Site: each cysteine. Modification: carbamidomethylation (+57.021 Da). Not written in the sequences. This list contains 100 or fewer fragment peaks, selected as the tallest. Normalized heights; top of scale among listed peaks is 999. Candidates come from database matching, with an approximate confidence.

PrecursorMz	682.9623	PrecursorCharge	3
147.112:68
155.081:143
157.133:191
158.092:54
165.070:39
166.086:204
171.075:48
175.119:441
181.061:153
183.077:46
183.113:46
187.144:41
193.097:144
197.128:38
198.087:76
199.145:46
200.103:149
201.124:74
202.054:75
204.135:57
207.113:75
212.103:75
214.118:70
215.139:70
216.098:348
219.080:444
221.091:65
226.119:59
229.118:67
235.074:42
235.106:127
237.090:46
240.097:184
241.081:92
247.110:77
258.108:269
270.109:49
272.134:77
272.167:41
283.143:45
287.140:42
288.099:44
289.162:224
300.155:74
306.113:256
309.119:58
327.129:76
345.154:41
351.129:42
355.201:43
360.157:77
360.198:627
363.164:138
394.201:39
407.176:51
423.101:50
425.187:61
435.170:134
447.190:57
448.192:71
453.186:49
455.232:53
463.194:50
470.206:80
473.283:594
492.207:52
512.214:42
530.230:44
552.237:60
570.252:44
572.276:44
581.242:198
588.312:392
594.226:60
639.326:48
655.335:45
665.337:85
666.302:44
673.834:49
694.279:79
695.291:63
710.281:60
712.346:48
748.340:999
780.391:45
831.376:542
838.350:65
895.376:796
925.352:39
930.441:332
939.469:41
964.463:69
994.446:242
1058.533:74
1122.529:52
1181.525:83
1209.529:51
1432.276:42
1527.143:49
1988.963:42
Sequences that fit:
1) AM[+15.9949]SFQEQSQVM[+15.9949]CDLANR (confidence 99%)
Modifications: oxidation on M2 and oxidation on M11
Calculated monoisotopic mass: 2045.8605 Da
Bonds covered: 14 of 16
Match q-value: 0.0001
Residues whose order the peaks leave open: A1-M2, S8-Q9
Fragment annotation: 748.34: y6, 895.38: y7, 360.20: y3, 473.28: y4, 831.38: y7-CH4SO, 219.08: b2, 175.12: y1, 588.31: y5, 216.10: QS internal, 930.44: y8-CH4SO, 258.11: QE internal, 306.11: b3, 994.45: y8, 289.16: y2, 581.24: b5, 240.10: QE-H2O internal, 155.08: b2-CH4SO, 363.16: SFQ internal, 435.17: b4-H2O, 235.11: SF internal, 247.11: VM[+15.9949] internal, 272.13: y2-NH3, 198.09: QS-H2O internal, 207.11: SF-CO internal, 300.16: DLA internal, 201.12: DL-CO internal, 448.19: y7^2+, 229.12: DL internal, 838.35: b7, 425.19: a4, 710.28: b6, 158.09: y1-NH3, 492.21: SFQE internal, 1209.53: y10, 423.10: M[+15.9949]CD internal, 453.19: b4, 288.10: b3-H2O, 235.07: M[+15.9949]S internal, 345.15: SFQ-H2O internal

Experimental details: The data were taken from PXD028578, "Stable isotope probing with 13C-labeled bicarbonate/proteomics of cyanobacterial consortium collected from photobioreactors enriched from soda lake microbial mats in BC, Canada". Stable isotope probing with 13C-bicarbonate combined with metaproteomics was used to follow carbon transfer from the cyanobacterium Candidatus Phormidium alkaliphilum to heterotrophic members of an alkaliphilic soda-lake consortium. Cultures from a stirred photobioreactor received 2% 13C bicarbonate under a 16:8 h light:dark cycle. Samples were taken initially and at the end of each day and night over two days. Conditions of this sample: organism: cyanobacterial consortium (Candidatus Phormidium alkaliphilum with heterotrophic bacteria); material: cell pellet; treatment: 13C-bicarbonate (2% 13C); setting: stirred photobioreactor, 16:8 h light:dark. Digestion of the proteins employed trypsin. Fragmentation was carried out by HCD, with Q Exactive as the instrument.